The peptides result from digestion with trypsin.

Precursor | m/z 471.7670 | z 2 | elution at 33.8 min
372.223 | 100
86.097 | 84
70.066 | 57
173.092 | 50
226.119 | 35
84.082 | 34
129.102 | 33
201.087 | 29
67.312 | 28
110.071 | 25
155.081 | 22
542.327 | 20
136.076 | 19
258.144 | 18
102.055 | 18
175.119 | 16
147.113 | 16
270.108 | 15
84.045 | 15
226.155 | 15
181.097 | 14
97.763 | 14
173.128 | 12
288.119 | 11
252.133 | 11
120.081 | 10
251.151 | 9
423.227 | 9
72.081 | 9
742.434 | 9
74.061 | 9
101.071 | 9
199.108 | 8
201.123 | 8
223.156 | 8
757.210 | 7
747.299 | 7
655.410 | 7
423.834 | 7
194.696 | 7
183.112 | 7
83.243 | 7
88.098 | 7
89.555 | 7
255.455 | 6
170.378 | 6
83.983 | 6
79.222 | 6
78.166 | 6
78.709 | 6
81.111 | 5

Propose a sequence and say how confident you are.
  AESLGIPQK (confidence 99%)

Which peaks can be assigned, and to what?
147.113 y1; 372.223 y3; 542.327 y5; 655.410 y6; 742.434 y7; 201.087 b2; 288.119 b3; 129.102 y1-H2O; 258.144 y2-NH3; 270.108 b3-H2O; 173.092 a2; 173.128 internal-SL-CO; 183.112 internal-SL-H2O; 201.123 internal-SL; 226.119 internal-PQ; 70.066 P immonium; 84.045 E-H2O immonium; 84.082 K-NH3 immonium; 86.097 L/I immonium; 101.071 Q immonium; 102.055 E immonium

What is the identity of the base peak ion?
m/z 372.223 is identified as y3, representing the last 3 residues (PQK), charge 1+.

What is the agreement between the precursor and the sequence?
The deviation from the calculated m/z of 471.7664 is +1.3 ppm.

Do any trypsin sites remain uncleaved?
Zero.